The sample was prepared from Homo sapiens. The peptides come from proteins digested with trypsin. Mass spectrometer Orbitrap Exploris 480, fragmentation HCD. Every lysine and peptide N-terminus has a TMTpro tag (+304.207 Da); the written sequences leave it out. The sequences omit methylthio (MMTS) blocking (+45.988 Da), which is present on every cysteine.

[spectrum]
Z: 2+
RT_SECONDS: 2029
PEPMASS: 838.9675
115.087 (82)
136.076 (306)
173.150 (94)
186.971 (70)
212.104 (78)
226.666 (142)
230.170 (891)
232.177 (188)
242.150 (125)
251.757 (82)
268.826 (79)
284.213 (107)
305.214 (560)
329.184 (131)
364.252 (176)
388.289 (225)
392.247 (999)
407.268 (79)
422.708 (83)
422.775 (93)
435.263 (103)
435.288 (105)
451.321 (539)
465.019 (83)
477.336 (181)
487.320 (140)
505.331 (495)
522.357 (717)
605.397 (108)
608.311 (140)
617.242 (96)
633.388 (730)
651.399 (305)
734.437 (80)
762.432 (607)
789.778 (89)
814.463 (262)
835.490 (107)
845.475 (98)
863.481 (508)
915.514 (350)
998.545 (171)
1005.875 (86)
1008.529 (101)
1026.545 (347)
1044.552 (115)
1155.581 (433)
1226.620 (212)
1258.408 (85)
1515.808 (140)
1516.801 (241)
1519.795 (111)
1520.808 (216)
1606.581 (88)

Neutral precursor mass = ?
1675.920 Da, obtained as 2 × (m/z − 1.00728).

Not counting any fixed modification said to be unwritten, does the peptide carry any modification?
No, there is none to report.

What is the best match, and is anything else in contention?
  SLQETYEAK (prob. 99%)

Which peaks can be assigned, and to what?
b1 (392.247), b3 (633.388), y2 (522.357), b4 (762.432), intact tag (305.214), y1 (451.321), b5 (863.481), b2 (505.331), b7 (1155.581), y5 (915.514), b6 (1026.545), imm. Y (136.076), y3 (651.399), y4 (814.463), b8 (1226.620), a2 (477.336), a1 (364.252), a6 (998.545), b2-H2O (487.320), internal LQ (242.150), y6 (1044.552), a3 (605.397), a5 (835.490), b6-H2O (1008.529), b5-H2O (845.475), a4 (734.437)

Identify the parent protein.
Septin-6 (SEPTIN6, Q14141), residues 319 to 327; it is shared, with other genes numbering 2.

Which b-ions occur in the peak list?
b1, b2, b3, b4, b5, b6, b7 and b8.

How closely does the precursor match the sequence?
The calculated m/z equals 838.9712; accordingly, the error equals -4.4 ppm.